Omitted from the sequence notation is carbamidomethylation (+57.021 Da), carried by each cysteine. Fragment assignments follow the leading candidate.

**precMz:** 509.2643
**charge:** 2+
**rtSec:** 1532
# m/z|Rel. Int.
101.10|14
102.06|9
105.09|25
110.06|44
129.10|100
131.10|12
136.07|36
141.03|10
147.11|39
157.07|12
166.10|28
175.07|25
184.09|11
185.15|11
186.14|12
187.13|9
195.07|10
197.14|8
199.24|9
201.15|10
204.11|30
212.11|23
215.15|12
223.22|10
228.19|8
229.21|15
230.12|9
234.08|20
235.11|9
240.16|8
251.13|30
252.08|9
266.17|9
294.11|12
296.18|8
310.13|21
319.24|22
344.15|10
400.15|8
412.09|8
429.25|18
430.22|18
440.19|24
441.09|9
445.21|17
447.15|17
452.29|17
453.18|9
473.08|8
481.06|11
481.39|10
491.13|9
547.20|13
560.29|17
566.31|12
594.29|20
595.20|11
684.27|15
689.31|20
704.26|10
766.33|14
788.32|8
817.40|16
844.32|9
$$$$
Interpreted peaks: y1 at 147.11 | y2 at 204.11 | y3 at 319.24 | y4 at 447.15 | y5 at 560.29 | y6 at 689.31 | y7 at 788.32 | y8^2 at 445.21 | b2 at 230.12 | y1-H2O at 129.10 | y2-H2O at 186.14 | b2-H2O at 212.11 | b4-H2O at 440.19 | a1 at 101.10 | y4-NH3 or a4 at 430.22 | b4-H2O M+1 at 441.09
Ranking:
* QTVEIQDGK | very high, 99%
PTMs: none
Formula: C42H72N12O17
Calculated mass: 1016.5138 Da
Intensity explained: 36%
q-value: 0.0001
Source protein: Uncharacterized protein YahJ (yahJ, P77554)
Residues: 80-88
Neutral mass: 1016.514 Da
Stretches of unproven order: none

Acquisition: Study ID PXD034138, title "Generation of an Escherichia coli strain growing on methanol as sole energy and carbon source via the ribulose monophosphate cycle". The biological source of the sample is Escherichia coli. Experimental condition: material: cells. Protease used: trypsin. Acquired on Orbitrap Fusion Lumos. Fragment masses are of low resolution, good to about 0.5 m/z.